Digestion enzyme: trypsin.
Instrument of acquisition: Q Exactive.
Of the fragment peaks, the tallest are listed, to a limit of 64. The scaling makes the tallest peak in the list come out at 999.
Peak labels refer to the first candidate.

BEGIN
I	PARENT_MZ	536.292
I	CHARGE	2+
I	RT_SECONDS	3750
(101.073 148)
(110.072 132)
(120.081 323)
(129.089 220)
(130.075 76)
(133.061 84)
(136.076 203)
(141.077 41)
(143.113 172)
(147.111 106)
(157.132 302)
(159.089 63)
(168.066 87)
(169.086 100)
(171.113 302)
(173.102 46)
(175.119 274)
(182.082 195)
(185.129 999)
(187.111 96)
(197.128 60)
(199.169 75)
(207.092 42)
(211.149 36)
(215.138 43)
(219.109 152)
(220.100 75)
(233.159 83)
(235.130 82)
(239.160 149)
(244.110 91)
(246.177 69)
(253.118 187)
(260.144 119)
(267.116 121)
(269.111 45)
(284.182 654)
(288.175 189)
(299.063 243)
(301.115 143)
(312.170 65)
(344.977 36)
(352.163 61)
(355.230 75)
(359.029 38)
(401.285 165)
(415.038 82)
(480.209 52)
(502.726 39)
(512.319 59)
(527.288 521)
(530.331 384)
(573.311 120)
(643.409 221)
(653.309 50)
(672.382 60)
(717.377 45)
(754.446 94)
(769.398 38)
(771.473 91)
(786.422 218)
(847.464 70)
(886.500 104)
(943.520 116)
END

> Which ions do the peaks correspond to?
y1 +R at 175.119 | y3 +II at 401.285 | y4 +E at 530.331 | y5 +I at 643.409 | y6 +Q at 771.473 | y7 +D at 886.500 | y8 +G at 943.520 | b3 +QGD at 301.115 | y4-H2O at 512.319 | y6-NH3 at 754.446 | a1 at 101.073 | p-H2O^2 at 527.288

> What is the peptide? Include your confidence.
QGDQIEIIR
Posterior probability: 0.99
Not ruled out: none found

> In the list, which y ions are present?
y1, y3, y4, y5, y6, y7 and y8.

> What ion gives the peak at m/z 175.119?
The peak at m/z 175.119 comes from y1, that is, the last residue (R), charge 1+.

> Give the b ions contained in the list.
b3.